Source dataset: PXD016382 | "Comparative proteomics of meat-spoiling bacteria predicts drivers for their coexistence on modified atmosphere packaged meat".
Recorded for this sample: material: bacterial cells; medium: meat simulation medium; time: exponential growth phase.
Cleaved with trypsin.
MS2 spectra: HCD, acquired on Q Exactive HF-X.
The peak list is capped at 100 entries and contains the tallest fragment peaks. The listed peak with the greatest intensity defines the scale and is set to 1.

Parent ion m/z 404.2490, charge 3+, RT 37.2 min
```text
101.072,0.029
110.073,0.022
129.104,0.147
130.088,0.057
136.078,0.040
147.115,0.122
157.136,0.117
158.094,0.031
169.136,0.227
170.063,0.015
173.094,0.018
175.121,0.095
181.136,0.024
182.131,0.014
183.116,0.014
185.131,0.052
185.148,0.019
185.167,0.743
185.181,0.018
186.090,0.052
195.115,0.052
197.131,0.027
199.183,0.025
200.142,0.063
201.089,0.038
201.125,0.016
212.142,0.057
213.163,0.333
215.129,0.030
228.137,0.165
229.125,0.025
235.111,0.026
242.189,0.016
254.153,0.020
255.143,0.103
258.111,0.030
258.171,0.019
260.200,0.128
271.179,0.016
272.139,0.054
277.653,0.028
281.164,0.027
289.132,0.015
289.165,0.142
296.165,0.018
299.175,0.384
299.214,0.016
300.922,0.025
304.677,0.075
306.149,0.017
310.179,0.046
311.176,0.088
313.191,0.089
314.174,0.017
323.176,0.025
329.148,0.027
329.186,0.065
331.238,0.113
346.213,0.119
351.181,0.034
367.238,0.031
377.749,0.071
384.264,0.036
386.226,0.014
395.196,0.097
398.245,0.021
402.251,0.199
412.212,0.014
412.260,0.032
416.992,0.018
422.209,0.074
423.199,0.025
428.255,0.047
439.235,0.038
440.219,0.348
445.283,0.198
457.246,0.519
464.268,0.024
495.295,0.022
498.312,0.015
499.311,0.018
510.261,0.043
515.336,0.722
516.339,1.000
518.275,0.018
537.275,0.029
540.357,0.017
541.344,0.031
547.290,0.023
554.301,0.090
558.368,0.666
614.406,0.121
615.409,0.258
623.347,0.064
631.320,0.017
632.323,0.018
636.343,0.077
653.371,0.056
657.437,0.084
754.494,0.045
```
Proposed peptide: KAEQPVLNALK, 99%
Mods: none
Formula: C54H95N15O16
Calculated mass: 1209.7081 Da
Error: +14.1 ppm
Residues whose order the peaks leave open: K1-A2
Fragment ions: 147.115 (y1), 260.200 (y2), 331.238 (y3), 445.283 (y4), 558.368 (y5), 657.437 (y6), 754.494 (y7), 377.749 (y7²⁺), 200.142 (b2), 329.186 (b3), 457.246 (b4), 229.125 (b4²⁺), 554.301 (b5), 277.653 (b5²⁺), 653.371 (b6), 129.104 (y1-H2O), 130.088 (y1-NH3), 242.189 (y2-H2O), 428.255 (y4-NH3), 541.344 (y5-NH3), 182.131 (b2-H2O), 183.116 (b2-NH3), 311.176 (b3-H2O), 439.235 (b4-H2O), 440.219 (b4-NH3), 537.275 (b5-NH3), 636.343 (b6-NH3), 398.245 (prec-H2O³⁺), 299.175 (int. LNA), 329.148 (int. AEQ), 412.260 (int. LNAL), 495.295 (int. PVLNA), 101.072 (imm. Q)